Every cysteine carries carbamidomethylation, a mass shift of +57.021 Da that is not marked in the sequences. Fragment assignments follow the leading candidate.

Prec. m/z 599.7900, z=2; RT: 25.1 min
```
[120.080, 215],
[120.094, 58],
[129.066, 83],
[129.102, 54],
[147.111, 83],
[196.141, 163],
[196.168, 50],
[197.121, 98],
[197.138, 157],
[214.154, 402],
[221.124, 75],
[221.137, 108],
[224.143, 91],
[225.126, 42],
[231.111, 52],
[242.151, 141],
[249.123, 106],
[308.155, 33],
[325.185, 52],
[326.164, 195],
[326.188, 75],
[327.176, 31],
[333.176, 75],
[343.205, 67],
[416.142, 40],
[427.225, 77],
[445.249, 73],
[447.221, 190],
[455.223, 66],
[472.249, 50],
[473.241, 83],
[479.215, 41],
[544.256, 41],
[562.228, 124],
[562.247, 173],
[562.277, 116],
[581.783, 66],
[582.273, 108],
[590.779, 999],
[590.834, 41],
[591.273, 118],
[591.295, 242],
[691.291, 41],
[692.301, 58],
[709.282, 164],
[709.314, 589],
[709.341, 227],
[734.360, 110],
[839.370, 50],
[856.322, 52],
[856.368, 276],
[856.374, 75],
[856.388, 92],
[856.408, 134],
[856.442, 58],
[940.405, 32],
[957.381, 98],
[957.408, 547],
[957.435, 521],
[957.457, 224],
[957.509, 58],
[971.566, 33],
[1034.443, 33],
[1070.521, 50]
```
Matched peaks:
y1 +K: 147.111
y3 +GE: 333.176
y4 +N: 447.221
y5 +D: 562.247
y6 +F: 709.314
y7 +F: 856.388
y8 +T: 957.435
y8²⁺: 479.215
y9 +I: 1070.521
b2 +QI: 242.151
b3 +T: 343.205
y1-H2O: 129.102
y6-NH3: 692.301
y7-NH3: 839.370
y8-NH3: 940.405
b2-H2O: 224.143
b2-NH3: 225.126
b3-H2O: 325.185
b4-H2O: 472.249
b4-NH3: 473.241
b6-H2O: 734.360
b9-H2O: 1034.443
a2: 214.154
prec-H2O²⁺: 590.779
prec-NH3²⁺: 591.273
internal TF-H2O: 231.111
internal TF: 249.123
internal DNGE: 416.142
imm(F): 120.080
Candidate peptides:
1. QITFFDNGEK (near certain, 99%)
PTMs: none
Chemical formula: C54H79N13O18
Mass error: -1.0 ppm
Intensity explained: 53%
Measured neutral mass: 1197.565 Da
Order not shown by the fragments: G8-E9

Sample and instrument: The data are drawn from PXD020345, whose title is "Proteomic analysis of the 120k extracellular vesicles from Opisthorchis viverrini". The sample material stems from Opisthorchis viverrini. The sample: material: 120k extracellular vesicles from adult worm excretory/secretory products; medium: RPMI 1640 with 1% glucose; extract: intravesicular cargo proteins (sonication release); fraction: gel slice 2. Protein cleavage by trypsin. Spectra were acquired on TripleTOF 6600.